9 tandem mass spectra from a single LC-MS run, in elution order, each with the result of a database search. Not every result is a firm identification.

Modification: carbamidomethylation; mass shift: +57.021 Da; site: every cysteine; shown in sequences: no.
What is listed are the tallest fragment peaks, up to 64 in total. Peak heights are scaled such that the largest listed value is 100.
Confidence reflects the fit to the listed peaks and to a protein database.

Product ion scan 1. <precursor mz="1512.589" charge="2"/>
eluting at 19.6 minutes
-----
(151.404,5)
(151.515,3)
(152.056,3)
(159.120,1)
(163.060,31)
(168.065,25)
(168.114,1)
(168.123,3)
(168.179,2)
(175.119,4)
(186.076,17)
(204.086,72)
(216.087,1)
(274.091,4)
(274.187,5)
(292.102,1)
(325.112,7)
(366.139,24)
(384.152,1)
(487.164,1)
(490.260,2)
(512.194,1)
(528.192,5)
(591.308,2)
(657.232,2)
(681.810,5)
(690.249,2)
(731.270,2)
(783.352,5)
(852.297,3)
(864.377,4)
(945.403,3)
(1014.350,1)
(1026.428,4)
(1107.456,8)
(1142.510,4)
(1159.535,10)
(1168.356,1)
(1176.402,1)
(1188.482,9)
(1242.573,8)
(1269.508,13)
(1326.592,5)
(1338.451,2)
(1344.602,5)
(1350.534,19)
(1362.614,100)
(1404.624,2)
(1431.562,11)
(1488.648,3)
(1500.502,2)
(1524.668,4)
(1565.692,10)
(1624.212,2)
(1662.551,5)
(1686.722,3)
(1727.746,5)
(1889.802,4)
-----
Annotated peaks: 168.065 -> ox HexNAc-2H2O, 175.119 -> y1, 186.076 -> ox HexNAc-H2O, 204.086 -> ox HexNAc, 274.187 -> y2, 366.139 -> ox HexHexNAc, 384.152 -> b3, 490.260 -> y4, 528.192 -> ox Hex2HexNAc, 591.308 -> y5, 681.810 -> Y1++, 783.352 -> Y2++, 864.377 -> Y3++, 945.403 -> Y4++, 1026.428 -> Y5++, 1159.535 -> Y0, 1362.614 -> Y1, 1565.692 -> Y2, 1727.746 -> Y3, 1889.802 -> Y4
ID: YGYANTSEVR with an N-glycan of about 1865 Da, composition not settled
Estimated confidence: strong, 90%

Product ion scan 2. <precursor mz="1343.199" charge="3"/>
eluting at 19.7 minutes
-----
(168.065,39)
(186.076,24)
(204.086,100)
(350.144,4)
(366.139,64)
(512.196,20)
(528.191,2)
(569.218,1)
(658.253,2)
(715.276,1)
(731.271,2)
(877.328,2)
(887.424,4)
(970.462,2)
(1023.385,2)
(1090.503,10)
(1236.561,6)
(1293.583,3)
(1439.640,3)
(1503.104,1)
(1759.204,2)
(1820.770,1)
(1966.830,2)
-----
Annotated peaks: none
ID: unknown

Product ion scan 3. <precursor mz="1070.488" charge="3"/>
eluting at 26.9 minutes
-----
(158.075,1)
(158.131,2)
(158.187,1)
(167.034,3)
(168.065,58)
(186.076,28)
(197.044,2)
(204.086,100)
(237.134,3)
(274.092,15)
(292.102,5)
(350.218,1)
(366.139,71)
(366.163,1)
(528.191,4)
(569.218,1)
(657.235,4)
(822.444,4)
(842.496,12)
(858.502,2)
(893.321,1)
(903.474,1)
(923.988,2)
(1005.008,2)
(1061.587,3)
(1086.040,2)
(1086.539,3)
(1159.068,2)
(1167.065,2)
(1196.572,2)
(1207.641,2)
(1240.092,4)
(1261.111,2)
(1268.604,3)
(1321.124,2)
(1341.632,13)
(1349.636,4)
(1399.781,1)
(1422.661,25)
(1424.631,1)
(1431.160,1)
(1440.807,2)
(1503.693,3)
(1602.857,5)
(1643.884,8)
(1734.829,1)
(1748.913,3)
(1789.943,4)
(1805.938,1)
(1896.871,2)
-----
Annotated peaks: none
ID: not identified

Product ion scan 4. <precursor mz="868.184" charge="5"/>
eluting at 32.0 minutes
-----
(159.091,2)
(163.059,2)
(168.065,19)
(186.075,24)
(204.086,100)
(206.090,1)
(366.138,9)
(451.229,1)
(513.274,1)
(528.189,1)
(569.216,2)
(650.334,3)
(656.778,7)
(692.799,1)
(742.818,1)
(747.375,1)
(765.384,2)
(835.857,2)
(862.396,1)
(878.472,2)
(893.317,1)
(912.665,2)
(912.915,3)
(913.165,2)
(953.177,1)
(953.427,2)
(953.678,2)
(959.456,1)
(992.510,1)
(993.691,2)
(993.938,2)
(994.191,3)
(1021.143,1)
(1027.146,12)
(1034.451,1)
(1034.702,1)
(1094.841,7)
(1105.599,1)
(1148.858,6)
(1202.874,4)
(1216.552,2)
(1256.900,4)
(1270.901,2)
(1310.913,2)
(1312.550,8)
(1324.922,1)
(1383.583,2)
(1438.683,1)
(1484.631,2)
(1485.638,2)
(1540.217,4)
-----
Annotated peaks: 159.091 -> immonium W, 168.065 -> ox HexNAc-2H2O, 186.075 -> ox HexNAc-H2O, 204.086 -> ox HexNAc, 366.138 -> ox HexHexNAc, 451.229 -> b4, 513.274 -> y5, 528.189 -> ox Hex2HexNAc, 650.334 -> y6, 656.778 -> y12++, 742.818 -> y14++, 747.375 -> b8-H2O, 765.384 -> b8, 835.857 -> y15++, 878.472 -> b9, 959.456 -> Y0+++, 992.510 -> b10, 1027.146 -> Y1+++, 1094.841 -> Y2+++, 1105.599 -> b11, 1148.858 -> Y3+++, 1202.874 -> Y4+++, 1256.900 -> Y5+++, 1312.550 -> y12, 1383.583 -> y13, 1438.683 -> Y0++, 1484.631 -> y14, 1485.638 -> y14 M+1, 1540.217 -> Y1++
ID: AEIHGGSLIN(+1460.53)LTWTAPGDDYDHGTAHK
Estimated confidence: strong, 90%
Modified residues: an N-glycan of composition HexNAc4Hex4 on N10; Theoretical neutral mass: 4335.8813 Da; Matched intensity: 86%; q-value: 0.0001; Order not shown by the fragments: A1-H4, G5-L8, P16-D21, G23-K27

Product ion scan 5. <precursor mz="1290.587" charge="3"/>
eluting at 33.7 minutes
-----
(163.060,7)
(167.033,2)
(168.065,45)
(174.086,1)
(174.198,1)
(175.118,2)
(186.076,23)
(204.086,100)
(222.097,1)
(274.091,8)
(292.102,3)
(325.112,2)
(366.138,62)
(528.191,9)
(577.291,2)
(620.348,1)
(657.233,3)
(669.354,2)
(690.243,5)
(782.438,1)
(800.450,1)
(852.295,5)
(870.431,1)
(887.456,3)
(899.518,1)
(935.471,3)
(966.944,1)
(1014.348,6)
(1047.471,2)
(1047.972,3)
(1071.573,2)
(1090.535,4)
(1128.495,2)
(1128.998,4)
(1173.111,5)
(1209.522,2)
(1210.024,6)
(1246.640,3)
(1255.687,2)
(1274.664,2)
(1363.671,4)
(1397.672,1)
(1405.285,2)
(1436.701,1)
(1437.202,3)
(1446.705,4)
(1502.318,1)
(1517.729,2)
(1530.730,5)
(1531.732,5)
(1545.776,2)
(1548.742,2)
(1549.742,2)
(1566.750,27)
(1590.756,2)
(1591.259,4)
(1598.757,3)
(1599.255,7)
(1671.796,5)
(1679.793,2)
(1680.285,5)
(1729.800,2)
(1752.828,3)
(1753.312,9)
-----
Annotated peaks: 168.065 -> ox HexNAc-2H2O, 186.076 -> ox HexNAc-H2O, 204.086 -> ox HexNAc, 366.138 -> ox HexHexNAc, 528.191 -> ox Hex2HexNAc, 577.291 -> y6, 669.354 -> b7-H2O, 782.438 -> b8-H2O, 800.450 -> b8, 870.431 -> y9-NH3, 887.456 -> y9, 899.518 -> b9, 1071.573 -> b11, 1173.111 -> Y1++, 1255.687 -> b13, 1436.701 -> Y4++, 1437.202 -> Y4++ M+1, 1517.729 -> Y5++
ID: SLTQGSLIVGDLAPVNGTSQGK carrying about 1728 Da of N-glycan of unsettled composition
Estimated confidence: strong, 90%

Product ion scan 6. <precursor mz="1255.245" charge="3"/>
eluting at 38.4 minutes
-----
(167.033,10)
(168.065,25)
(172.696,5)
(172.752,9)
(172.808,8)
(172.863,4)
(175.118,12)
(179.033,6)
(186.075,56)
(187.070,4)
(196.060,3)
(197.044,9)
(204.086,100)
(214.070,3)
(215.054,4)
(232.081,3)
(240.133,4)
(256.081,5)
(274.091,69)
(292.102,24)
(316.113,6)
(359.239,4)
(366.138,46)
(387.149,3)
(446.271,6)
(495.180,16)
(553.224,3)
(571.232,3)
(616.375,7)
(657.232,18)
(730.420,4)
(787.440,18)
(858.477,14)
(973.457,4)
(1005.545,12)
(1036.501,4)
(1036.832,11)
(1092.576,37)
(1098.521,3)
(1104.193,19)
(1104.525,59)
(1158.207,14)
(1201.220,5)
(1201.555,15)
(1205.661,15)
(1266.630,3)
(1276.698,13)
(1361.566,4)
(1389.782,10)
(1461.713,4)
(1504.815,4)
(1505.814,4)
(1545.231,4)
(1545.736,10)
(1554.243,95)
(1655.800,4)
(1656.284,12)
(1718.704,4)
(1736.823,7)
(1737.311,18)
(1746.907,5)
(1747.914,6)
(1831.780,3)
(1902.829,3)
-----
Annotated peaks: 168.065 -> ox HexNAc-2H2O, 175.118 -> y1, 186.075 -> ox HexNAc-H2O, 187.070 -> b2, 204.086 -> ox HexNAc, 274.091 -> ox NeuAc-H2O, 292.102 -> ox NeuAc, 316.113 -> b3, 359.239 -> y3, 366.138 -> ox HexHexNAc, 387.149 -> b4, 446.271 -> y4, 571.232 -> b6-H2O, 616.375 -> y6, 657.232 -> ox HexHexNAcNeuAc, 730.420 -> y7, 787.440 -> y8, 858.477 -> y9, 973.457 -> b9, 1005.545 -> y10, 1036.501 -> Y0+++, 1036.832 -> Y0+++ M+1, 1092.576 -> y11, 1104.193 -> Y1+++, 1104.525 -> Y1+++ M+1, 1205.661 -> y12, 1276.698 -> y13, 1361.566 -> b13, 1389.782 -> y14, 1504.815 -> y15, 1505.814 -> y15 M+1, 1554.243 -> Y0++, 1718.704 -> b16, 1746.907 -> y17, 1747.914 -> y17 M+1, 1831.780 -> b17, 1902.829 -> b18
ID: ADEATTQKQSGEDNQDLAISFAGNGLSALR with O-linked sugar of composition HexNAc1Hex1NeuAc1 (+656.228 Da); the site is not settled
Estimated confidence: strong, 90%

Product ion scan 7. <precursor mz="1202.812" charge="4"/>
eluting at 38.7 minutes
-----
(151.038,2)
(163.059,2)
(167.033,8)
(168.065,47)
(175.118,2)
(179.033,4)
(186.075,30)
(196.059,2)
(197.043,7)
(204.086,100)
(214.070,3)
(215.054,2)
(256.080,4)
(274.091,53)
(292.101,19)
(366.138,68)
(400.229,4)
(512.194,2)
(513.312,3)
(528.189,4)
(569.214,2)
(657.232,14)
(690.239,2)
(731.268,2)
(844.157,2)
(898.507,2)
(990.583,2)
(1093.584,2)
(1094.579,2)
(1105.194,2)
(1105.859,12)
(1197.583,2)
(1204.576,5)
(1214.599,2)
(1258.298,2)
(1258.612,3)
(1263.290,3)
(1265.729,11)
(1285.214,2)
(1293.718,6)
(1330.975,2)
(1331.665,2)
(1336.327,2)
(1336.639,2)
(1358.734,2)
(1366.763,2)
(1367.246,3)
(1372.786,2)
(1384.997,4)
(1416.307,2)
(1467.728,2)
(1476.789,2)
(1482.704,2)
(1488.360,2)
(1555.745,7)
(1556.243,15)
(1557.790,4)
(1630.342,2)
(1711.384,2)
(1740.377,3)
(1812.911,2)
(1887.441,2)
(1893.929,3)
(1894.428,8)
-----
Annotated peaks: none
ID: unidentified

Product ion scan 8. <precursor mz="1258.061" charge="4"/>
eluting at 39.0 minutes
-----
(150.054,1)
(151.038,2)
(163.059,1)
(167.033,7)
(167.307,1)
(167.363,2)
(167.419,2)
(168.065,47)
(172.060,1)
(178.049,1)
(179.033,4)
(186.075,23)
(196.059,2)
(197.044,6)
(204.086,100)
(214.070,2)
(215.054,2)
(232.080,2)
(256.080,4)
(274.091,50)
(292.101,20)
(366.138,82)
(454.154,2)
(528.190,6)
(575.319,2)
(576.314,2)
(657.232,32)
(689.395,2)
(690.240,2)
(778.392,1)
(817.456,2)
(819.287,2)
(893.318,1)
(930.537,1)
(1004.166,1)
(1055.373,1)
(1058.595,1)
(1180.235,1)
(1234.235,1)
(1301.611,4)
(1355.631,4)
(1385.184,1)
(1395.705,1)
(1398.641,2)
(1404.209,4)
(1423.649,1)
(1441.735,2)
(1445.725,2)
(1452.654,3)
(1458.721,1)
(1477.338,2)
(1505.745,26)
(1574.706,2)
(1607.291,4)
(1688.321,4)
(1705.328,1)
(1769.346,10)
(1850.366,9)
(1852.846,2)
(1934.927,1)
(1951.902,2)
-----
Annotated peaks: 168.065 -> ox HexNAc-2H2O, 186.075 -> ox HexNAc-H2O, 204.086 -> ox HexNAc, 274.091 -> ox NeuAc-H2O, 292.101 -> ox NeuAc, 366.138 -> ox HexHexNAc, 528.190 -> ox Hex2HexNAc, 575.319 -> y6, 576.314 -> b5, 657.232 -> ox HexHexNAcNeuAc, 689.395 -> b6, 817.456 -> b7, 930.537 -> b8, 1004.166 -> Y1+++, 1058.595 -> b9, 1404.209 -> Y0++, 1441.735 -> y14-NH3, 1505.745 -> Y1++, 1607.291 -> Y2++, 1688.321 -> Y3++, 1769.346 -> Y4++, 1850.366 -> Y5++, 1934.927 -> b16
ID: LEPVHLQLQCMSQEQLAQVAANATK carrying about 2222 Da of N-glycan of unsettled composition
Estimated confidence: strong, 90%

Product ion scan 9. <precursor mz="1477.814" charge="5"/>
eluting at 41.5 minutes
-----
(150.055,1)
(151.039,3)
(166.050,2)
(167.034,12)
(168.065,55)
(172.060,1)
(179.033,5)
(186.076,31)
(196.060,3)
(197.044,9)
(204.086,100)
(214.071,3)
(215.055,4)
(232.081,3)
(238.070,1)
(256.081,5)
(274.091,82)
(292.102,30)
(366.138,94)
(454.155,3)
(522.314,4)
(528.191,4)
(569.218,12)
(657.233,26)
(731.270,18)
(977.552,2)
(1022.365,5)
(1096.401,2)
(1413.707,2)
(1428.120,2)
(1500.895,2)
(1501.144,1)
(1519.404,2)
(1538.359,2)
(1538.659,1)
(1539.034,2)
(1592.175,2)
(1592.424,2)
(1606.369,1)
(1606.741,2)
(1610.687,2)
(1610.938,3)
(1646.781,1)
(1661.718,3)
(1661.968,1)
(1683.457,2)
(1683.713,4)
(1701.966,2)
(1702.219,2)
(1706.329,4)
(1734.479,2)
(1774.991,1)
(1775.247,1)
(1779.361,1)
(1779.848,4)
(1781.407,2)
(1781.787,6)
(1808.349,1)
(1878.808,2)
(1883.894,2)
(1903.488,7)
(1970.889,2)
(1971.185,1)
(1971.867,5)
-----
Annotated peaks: none
ID: no confident match

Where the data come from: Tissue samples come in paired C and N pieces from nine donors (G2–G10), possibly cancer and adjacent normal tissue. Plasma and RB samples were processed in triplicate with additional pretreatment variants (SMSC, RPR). Digestion enzyme: trypsin. Ions fragmented via HCD.